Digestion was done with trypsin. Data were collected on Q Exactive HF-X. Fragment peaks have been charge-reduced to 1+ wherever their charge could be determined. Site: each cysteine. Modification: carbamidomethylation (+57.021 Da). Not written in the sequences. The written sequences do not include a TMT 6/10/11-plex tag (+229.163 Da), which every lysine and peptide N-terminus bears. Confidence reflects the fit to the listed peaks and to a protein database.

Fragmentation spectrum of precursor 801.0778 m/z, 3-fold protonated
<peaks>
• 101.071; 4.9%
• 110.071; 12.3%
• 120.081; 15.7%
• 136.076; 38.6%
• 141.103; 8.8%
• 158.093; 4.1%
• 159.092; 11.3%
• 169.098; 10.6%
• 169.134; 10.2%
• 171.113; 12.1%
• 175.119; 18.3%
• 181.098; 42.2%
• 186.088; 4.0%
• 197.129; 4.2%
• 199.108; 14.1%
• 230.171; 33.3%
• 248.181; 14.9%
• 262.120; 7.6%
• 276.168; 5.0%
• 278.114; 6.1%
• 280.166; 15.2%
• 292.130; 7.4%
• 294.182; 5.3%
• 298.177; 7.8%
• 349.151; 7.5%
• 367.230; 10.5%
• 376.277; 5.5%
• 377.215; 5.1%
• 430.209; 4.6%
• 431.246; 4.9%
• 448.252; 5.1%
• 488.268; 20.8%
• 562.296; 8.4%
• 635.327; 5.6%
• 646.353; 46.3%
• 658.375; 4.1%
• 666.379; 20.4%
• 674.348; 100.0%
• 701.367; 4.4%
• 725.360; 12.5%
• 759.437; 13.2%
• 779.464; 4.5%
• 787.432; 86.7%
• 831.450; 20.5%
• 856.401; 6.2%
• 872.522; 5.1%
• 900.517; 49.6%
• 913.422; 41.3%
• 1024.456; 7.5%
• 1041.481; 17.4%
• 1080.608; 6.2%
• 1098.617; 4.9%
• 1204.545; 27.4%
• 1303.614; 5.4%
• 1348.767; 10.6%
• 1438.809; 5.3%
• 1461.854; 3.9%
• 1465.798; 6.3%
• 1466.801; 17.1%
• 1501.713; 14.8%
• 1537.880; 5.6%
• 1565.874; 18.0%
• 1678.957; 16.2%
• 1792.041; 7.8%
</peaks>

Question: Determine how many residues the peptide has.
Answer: Its length is 19 residues.

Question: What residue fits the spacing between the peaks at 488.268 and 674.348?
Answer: The match is tryptophan (W): gap 186.080, residue mass 186.079.

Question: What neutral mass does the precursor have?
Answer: Computed: 2400.212 Da. Method: (m/z − 1.00728) × 3.

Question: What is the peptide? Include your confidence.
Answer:
  SNGWILPTVYQGMYNATTR (prob. 99%)

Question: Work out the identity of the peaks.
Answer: 101.071 [immonium Q] | 136.076 [immonium Y] | 158.093 [y1-NH3] | 159.092 [immonium W] | 171.113 [internal-PT-CO] | 175.119 [y1] | 181.098 [internal-PT-H2O] | 186.088 [internal-QG] | 199.108 [internal-PT] | 230.171 [intact tag] | 276.168 [y2] | 278.114 [internal-YN] | 280.166 [internal-PTV-H2O] | 292.130 [internal-YQ] | 298.177 [internal-PTV] | 349.151 [internal-YQG] | 377.215 [y3] | 431.246 [b2] | 448.252 [y4] | 488.268 [b3] | 562.296 [y5] | 646.353 [a4] | 674.348 [b4] | 725.360 [y6] | 759.437 [a5] | 787.432 [b5] | 856.401 [y7] | 872.522 [a6] | 900.517 [b6] | 913.422 [y8] | 1024.456 [y9-NH3] | 1041.481 [y9] | 1080.608 [b8-H2O] | 1098.617 [b8] | 1204.545 [y10] | 1303.614 [y11] | 1501.713 [y13]

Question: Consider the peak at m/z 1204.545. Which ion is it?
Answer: The identity of the m/z 1204.545 peak is y10: the last 10 residues (YQGMYNATTR), charge 1+.

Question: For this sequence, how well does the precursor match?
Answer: Error +0.7 ppm vs. calculated m/z 801.0772.

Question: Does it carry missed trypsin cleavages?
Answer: The peptide contains none.